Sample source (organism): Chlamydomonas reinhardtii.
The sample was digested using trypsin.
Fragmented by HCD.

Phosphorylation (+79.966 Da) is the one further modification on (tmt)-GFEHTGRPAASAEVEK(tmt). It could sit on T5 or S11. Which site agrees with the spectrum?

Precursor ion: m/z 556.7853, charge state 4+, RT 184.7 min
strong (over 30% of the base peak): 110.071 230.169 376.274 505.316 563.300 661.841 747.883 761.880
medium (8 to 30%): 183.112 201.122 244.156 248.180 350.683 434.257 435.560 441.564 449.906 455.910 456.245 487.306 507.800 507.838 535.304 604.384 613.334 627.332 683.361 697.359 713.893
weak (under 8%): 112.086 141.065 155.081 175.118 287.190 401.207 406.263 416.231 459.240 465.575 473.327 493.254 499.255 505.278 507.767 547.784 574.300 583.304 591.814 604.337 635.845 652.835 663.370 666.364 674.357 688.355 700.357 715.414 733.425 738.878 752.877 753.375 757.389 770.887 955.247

Site = S11; peptide = (tmt)-GFEHTGRPAAS(ph)AEVEK(tmt). The fragment evidence, b7++ at 507.767, b9++ at 591.814 and b10++ at 627.332, agrees with S11 but not with T5.

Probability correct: 99%
Fragment matches: 110.07: Imm-H; 112.09: Imm-R-NH3; 230.17: whole tag; 244.16: y2-H2O++; 287.19: b1; 350.68: b4++; 376.27: y1; 401.21: b5++; 406.26: a2; 434.26: b2; 487.31: y2-H2O; 499.26: b7-NH3++; 505.32: y2; 507.77: b7++; 535.30: a3; 547.78: b8-NH3++; 563.30: b3; 583.30: b9-NH3++; 591.81: b9++; 604.38: y3; 627.33: b10++; 661.84: b11-H3PO4++; 663.37: y11-H3PO4++; 697.36: b12-H3PO4++; 700.36: b4; 713.89: y12-H3PO4++; 715.41: y4-H2O; 733.43: y4; 761.88: b13-H3PO4++